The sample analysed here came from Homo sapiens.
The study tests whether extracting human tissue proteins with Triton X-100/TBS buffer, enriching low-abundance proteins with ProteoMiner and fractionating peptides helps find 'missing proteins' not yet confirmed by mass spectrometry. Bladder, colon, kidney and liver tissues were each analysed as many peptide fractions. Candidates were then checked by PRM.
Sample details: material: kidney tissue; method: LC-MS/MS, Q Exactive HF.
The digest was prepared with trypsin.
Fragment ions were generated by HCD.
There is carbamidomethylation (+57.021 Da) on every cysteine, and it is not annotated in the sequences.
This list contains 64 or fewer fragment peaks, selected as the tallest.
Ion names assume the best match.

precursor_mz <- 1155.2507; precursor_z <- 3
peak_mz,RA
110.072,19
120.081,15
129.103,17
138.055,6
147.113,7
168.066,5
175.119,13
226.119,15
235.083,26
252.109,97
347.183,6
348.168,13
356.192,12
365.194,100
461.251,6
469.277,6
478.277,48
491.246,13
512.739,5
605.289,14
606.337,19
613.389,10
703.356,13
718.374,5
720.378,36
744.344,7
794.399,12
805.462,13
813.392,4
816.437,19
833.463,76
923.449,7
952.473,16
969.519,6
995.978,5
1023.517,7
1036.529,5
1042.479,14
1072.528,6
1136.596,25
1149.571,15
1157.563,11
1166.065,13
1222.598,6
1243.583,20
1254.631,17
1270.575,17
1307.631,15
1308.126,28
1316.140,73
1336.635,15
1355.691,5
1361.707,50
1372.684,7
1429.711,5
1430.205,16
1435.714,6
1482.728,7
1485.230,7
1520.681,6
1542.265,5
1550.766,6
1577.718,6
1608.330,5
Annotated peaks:
| m/z | ion |
|---|---|
| 147.113 | y1 +K |
| 491.246 | y4 +SQE |
| 605.289 | y5 +N |
| 718.374 | y6 +L |
| 952.473 | y8 +SF |
| 1023.517 | y9 +A |
| 1136.596 | y10 +L |
| 1361.707 | y12 +PQ |
| 1072.528 | y19++ |
| 1316.140 | y23++ |
| 1372.684 | y24++ +I |
| 1429.711 | y25++ +N |
| 252.109 | b2 +NH |
| 365.194 | b3 +L |
| 478.277 | b4 +I |
| 606.337 | b5 +Q |
| 720.378 | b6 +N |
| 833.463 | b7 +I |
| 129.103 | y1-H2O |
| 1307.631 | y23-NH3++ |
| 1485.230 | y26-NH3++ |
| 235.083 | b2-NH3 |
| 347.183 | b3-H2O |
| 348.168 | b3-NH3 |
| 461.251 | b4-NH3 |
| 703.356 | b6-NH3 |
| 816.437 | b7-NH3 |
| 969.519 | b9-H2O |
| 805.462 | a7 |
| 1149.571 | precursor-NH3+++ |
| 226.119 | int(PQ) |
| 356.192 | int(IQN) |
| 469.277 | int(LIQN) |
| 110.072 | immonium H |
| 120.081 | immonium F |
| 1308.126 | y23-NH3++ 13C |
| 1430.205 | y25++ 13C |
Candidates, best first:
1. NHLIQNIPGFWGQAFQNHPQLASFLNSQEK [99%]
Mods: none | Mass error: +2.3 ppm | Bond coverage: 15 of 29 | Protein match: Testis-specific Y-encoded-like protein 5 (TSPYL5, Q86VY4) | Precursor neutral mass: 3462.730 Da | Stretches of unproven order: N1-H2, P8-W11, G12-H18, P19-Q20, S23-F24, S27-E29